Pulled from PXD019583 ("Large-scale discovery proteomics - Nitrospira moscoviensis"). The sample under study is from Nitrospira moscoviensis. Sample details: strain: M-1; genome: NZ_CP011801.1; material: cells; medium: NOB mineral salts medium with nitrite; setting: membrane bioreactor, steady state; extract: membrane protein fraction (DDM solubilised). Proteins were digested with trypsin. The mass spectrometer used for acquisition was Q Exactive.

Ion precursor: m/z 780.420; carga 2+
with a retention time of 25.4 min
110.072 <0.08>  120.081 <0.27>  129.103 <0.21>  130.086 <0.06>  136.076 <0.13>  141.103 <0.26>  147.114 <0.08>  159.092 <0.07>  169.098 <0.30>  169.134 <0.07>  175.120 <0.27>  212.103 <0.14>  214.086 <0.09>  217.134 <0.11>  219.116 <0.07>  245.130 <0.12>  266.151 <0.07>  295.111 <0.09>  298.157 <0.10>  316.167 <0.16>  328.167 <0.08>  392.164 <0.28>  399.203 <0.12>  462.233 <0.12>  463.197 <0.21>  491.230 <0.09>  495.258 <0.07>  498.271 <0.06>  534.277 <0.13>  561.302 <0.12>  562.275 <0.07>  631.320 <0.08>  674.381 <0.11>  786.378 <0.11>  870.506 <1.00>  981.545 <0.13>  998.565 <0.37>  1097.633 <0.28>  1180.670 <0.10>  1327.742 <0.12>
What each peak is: y1 (175.12), y4 (462.23), y5 (561.30), y6 (674.38), y8 (870.51), y9 (998.57), y10 (1097.63), b2 (169.10), b3 (316.17), b4 (463.20), b5 (562.28), y9-17 (981.55), y11-64 (1180.67), y12-64 (1327.74), b3-18 (298.16), b4-64 (399.20), b5-64 (498.27), a2 (141.10), a5 (534.28), int(PF-28) (217.13), int(PF) (245.13), int(FM[+15.9949]) (295.11), int(PFM[+15.9949]) (392.16), int(PFM[+15.9949]V) (491.23), imm F (120.08)
Hits:
#1 APFM[+15.9949]VQPVIVGTER, high
Modified residues: oxidation on M4
Molecular formula: C70H114N18O20S
Intensity explained: 78%
Bond coverage: 9 of 13
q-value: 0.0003
Taxon: Nitrospira moscoviensis
Order not shown by the fragments: A1-P2, P7-V8, G11-E13